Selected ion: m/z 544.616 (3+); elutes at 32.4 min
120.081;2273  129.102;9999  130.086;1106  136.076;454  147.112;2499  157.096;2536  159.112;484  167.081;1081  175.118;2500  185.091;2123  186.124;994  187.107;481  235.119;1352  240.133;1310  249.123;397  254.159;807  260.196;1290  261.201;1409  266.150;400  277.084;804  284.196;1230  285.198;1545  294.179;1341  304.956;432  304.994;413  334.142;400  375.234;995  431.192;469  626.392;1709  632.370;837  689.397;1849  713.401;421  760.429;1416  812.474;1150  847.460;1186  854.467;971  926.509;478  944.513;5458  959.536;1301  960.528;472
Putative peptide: PSVM(ox)EKPSAGSGILSR - 0.99
Molecular formula: C68H118N20O24S; Calculated mass: 1630.8349 Da; Bonds covered: 9 of 15; Protein's organism: Mus musculus; Neutral mass: 1630.826 Da; Residues the ladder does not order: P1-S2, V3-M4, E5-K6, S11-I13, L14-S15
Fragment annotation: y10+ 944.513, a2+ 157.096, y1+ 175.118, b2+ 185.091, y7+ 689.397, y8+ 760.429, internal GIL 284.196, y9+ 847.460, b2-H2O+ 167.081, y3+ 375.234, y6+ 632.370, y10-H2O+ 926.509, b4+ 431.192, internal SVM(ox) 334.142, b3-H2O+ 266.150

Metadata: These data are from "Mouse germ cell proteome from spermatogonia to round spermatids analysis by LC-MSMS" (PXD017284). This one is from Mus musculus. The sample: material: male germ cells; fraction: fraction 4. Proteins were subjected to digestion with trypsin. The peptide ions were fragmented by HCD; the mass spectrometer was Q Exactive HF.